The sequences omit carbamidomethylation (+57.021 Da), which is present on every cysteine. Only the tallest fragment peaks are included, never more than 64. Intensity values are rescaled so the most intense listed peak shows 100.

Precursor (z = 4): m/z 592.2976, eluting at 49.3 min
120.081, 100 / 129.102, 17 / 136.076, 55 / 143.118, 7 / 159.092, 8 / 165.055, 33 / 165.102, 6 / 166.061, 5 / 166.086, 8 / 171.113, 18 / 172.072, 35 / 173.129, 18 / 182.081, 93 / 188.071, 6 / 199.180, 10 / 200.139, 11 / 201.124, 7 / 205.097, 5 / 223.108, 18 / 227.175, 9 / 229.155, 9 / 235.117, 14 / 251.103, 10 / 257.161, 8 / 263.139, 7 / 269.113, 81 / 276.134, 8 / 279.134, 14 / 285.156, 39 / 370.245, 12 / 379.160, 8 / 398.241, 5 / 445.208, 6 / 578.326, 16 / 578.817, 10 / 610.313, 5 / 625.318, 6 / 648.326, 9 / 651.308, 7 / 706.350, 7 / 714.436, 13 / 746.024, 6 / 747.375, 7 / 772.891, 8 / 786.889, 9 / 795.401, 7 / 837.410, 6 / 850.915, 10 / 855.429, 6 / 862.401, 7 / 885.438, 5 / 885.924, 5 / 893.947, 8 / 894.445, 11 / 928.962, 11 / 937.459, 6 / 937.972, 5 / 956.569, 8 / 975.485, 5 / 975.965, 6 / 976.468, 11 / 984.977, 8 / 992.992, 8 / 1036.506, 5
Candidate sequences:
1. IGNLPHEVDKSELKDFFQSY - 90%
Mods: none
Formula: C108H160N26O34
Theoretical neutral mass: 2365.1590 Da
Precursor mass error: +1.0 ppm
Matched intensity: 57%
Protein: Ras GTPase-activating protein-binding protein 1 (G3BP1, Q13283)
Location: 344-363
Taxon: Homo sapiens
Order not fixed by the main ion series: I1-G2, P5-D9, K10-Q18
Fragment annotation:
immonium F 120.081
immonium Y 136.076
a2 143.118
b2 171.113
internal-GN 172.072
y1 182.081
internal-PH 235.117
y2-H2O 251.103
a3 257.161
y2 269.113
internal-FQ 276.134
b3 285.156
a4 370.245
y3-H2O 379.160
b4 398.241
internal-PHEVDK 706.350
b9 975.485
y16-H2O++ 975.965
y16-H2O++ iso1 976.468
y16++ 984.977

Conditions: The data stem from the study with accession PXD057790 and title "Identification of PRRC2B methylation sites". The sample material stems from Homo sapiens. The sample was digested using chymotrypsin. Precursors were fragmented using HCD; instrument: Q Exactive.